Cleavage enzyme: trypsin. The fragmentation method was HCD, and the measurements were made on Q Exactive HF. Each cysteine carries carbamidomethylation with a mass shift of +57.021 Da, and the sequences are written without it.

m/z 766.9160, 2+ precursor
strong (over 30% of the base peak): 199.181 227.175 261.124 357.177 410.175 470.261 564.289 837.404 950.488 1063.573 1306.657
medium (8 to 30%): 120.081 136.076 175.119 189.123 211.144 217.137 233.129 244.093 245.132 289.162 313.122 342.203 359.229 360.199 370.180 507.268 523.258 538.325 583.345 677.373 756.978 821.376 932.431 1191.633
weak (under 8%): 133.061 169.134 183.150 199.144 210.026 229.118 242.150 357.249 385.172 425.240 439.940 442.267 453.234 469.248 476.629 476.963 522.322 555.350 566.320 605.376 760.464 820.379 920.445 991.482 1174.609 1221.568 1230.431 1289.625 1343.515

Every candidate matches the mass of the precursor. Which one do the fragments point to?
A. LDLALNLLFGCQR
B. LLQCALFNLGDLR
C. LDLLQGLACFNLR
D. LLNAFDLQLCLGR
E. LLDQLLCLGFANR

Pick E, LLDQLLCLGFANR. Series b and y, matched ions: 4 for A, 3 for B, 6 for C, 3 for D and 15 for E.

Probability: 99%
Assignments:
950.488: y8
837.404: y7
564.289: y5
199.181: a2
1063.573: y9
1306.657: y11
227.175: b2
357.177: LDQ internal
470.261: b4
677.373: y6
244.093: DQ internal
583.345: b5
1191.633: y10
360.199: y3
175.119: y1
342.203: b3
507.268: y4
120.081: imm(F)
289.162: y2
555.350: a5
442.267: a4
1174.609: y10-NH3
453.234: b4-NH3
242.150: QL internal
1289.625: y11-NH3
566.320: b5-NH3
820.379: y7-NH3
229.118: LD internal